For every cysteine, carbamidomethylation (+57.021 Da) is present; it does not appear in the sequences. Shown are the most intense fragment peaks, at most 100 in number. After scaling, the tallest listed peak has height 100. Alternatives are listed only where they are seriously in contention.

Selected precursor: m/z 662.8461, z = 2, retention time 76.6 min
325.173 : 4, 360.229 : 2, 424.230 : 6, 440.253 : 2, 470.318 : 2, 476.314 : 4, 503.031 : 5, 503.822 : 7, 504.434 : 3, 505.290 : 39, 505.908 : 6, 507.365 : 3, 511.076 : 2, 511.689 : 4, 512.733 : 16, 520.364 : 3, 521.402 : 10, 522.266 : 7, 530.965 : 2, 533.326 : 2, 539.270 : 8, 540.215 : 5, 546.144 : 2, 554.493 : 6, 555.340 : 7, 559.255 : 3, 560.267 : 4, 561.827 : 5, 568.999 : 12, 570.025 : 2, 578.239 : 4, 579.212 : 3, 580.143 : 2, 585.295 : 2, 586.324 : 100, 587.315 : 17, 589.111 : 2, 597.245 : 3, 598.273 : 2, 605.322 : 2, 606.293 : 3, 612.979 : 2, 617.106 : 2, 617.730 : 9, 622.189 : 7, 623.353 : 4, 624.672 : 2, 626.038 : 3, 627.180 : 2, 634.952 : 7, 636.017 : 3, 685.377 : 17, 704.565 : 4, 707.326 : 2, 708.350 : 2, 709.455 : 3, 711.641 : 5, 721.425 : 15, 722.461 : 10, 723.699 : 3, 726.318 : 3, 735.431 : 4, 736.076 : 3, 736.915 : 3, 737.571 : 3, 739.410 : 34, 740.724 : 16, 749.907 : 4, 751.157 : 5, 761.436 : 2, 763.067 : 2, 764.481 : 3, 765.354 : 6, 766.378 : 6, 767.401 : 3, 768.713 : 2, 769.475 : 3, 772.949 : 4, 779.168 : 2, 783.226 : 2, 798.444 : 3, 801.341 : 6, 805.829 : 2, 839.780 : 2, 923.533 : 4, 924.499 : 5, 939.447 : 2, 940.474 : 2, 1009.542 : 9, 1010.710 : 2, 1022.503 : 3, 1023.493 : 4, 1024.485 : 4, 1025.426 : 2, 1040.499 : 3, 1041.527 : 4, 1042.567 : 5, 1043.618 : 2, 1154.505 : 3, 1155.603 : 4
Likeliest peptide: DSLPNLVPEQRG (confident)
Chemical formula: C56H93N17O20 | Organism: Schizosaccharomyces pombe | Stretches of unproven order: P4-N5, P8-G12
Fragment annotation: y9^2 at 505.290; y10^2 at 561.827; y5 at 586.324; y11^2 at 605.322; y6 at 685.377; b7-H2O at 721.425; b7 at 739.410; y7 at 798.444; y9 at 1009.542

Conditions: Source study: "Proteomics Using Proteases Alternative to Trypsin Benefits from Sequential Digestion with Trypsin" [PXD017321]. The sample derives from Schizosaccharomyces pombe OY26. Conditions of this sample: strain: oy26; material: whole cell lysate; extract: in-gel digest with AspN. Protein digestion was performed with Asp-N. Instrument used: LTQ Orbitrap Elite. Fragmentation used: CID.